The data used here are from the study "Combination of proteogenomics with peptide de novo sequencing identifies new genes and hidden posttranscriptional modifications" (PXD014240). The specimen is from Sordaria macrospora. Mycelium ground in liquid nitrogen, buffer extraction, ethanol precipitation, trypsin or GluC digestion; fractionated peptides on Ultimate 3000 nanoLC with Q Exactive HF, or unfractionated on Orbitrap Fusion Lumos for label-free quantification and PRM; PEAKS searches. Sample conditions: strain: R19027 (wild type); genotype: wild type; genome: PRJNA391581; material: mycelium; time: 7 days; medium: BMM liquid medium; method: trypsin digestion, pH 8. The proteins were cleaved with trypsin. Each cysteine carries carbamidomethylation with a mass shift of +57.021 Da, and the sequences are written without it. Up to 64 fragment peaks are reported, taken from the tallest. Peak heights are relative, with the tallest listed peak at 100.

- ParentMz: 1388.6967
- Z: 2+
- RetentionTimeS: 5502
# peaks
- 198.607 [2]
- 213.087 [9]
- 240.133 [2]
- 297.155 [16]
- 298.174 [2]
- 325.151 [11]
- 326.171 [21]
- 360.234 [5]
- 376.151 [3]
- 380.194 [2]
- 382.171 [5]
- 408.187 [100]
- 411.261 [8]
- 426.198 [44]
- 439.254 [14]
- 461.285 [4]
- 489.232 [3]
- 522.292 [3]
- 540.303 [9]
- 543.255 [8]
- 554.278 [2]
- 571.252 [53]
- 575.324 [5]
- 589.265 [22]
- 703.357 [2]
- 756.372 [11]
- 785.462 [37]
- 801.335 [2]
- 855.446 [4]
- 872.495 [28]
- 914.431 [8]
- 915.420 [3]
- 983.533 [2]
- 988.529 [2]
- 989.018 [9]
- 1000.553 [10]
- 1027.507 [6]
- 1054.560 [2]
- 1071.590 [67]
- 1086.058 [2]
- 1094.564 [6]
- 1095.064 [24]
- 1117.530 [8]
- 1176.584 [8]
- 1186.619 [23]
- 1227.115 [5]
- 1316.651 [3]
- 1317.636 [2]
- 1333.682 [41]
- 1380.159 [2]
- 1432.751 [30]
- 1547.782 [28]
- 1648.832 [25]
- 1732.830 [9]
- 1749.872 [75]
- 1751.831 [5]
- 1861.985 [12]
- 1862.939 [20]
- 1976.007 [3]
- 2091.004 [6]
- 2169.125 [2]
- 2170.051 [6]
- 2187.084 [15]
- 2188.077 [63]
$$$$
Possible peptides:
1. [Gln->pyro-Glu]-QGGVTYPDLITTDVFDAQSPLNTGKR, 99%
Monoisotopic mass: 2775.3715 Da
Matched intensity: 77%
Cleavages seen: 18 of 25
Source protein: D-xylose 1-dehydrogenase (NADP(+), D-xylono-1,5-lactone-forming) (SMACR_02411, A0A8S8ZI70)
Measured neutral mass: 2775.379 Da
Assignments: 213.087: int(PD), 297.155: a4, 298.174: int(SPL), 325.151: b4, 326.171: int(PDL), 360.234: y3, 376.151: int(YPD), 408.187: b5-H2O, 426.198: b5, 439.254: int(PDLI), 461.285: y4, 489.232: int(YPDL), 540.303: int(PDLIT), 571.252: b6-H2O, 575.324: y5, 589.265: b6, 785.462: y7, 801.335: b8, 872.495: y8, 914.431: b9, 983.533: y9-NH3, 988.529: y18++, 1000.553: y9, 1027.507: b10, 1054.560: y10-NH3, 1071.590: y10, 1086.058: y20-NH3++, 1094.564: y20++, 1186.619: y11, 1316.651: y12-NH3, 1333.682: y12, 1432.751: y13, 1547.782: y14, 1648.832: y15, 1732.830: y16-NH3, 1749.872: y16, 1862.939: y17